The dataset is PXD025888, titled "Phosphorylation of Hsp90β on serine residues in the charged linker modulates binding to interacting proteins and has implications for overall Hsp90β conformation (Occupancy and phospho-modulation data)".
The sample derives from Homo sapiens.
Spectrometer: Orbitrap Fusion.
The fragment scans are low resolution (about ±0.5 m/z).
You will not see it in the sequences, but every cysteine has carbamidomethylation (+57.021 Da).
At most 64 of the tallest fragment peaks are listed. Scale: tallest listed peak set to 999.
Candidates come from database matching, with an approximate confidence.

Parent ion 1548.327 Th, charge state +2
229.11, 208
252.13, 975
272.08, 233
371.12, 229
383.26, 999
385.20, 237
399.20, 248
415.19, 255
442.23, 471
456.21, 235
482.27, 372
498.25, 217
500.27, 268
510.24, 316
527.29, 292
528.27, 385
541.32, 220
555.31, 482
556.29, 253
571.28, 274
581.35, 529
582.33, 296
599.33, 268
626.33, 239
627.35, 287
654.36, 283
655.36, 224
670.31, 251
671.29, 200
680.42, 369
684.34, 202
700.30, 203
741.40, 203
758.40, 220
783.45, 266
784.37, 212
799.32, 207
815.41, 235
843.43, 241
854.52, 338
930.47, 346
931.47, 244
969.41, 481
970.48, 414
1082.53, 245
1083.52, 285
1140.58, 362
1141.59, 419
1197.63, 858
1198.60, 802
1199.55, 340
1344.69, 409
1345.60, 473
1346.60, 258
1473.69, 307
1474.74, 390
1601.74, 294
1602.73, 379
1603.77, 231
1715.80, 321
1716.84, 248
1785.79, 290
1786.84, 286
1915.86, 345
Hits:
  GLIDGVVEADLVEALQEFGPISYVVVMPK[+8.0142] | 99%
PTMs: a heavy SILAC label on K29
Monoisotopic mass: 3094.6392 Da
Cleavages seen: 21 of 28
Protein match: Heterogeneous nuclear ribonucleoprotein L (HNRNPL, P14866)
Taxon: Homo sapiens
Stretches of unproven order: G1-D4, V12-E13, A14-L15, P20-I21, P28-K29
Fragment assignments:
383.26 y3
252.13 y2
1197.63 y11
1198.60 y11+i
581.35 y5
555.31 b6
969.41 b10
1344.69 y12
482.27 y4
680.42 y6
1140.58 y10
930.47 y8
854.52 b9
1473.69 y13
1601.74 y14
527.29 a6
1785.79 y16
1786.84 y16+i
654.36 b7
783.45 b8
399.20 b4
1082.53 b11
931.47 y8+i
843.43 y7
626.33 a7
456.21 b5
371.12 a4